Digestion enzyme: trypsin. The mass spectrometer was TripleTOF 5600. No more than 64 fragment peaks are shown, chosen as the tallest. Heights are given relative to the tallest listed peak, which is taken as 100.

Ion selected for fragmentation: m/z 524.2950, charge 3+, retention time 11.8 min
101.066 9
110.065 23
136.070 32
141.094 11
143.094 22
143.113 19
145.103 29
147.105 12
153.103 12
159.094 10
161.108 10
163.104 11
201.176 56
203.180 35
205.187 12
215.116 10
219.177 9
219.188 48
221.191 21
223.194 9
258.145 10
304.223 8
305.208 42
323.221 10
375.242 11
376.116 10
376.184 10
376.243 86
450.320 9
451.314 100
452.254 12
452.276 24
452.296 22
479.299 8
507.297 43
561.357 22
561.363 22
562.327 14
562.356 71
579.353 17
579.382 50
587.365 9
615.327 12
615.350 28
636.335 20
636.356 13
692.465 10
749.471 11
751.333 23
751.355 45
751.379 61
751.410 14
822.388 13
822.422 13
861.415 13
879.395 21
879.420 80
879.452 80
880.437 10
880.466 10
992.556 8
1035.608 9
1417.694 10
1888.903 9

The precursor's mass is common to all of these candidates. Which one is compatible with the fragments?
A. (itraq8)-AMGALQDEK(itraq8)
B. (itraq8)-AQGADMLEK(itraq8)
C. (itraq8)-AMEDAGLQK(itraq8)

(itraq8)-AMEDAGLQK(itraq8), option C.

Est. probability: 99%
Ion assignments: 451.314 -> y1 +K(itraq8), 579.382 -> y2 +Q, 692.465 -> y3 +L, 749.471 -> y4 +G, 375.242 -> y4++, 376.243 -> b1 +(itraq8)-A, 507.297 -> b2 +M, 636.335 -> b3 +E, 751.355 -> b4 +D, 822.388 -> b5 +A, 879.420 -> b6 +G, 561.363 -> y2-H2O, 562.356 -> y2-NH3, 861.415 -> b6-H2O, 479.299 -> a2, 376.116 -> internal MED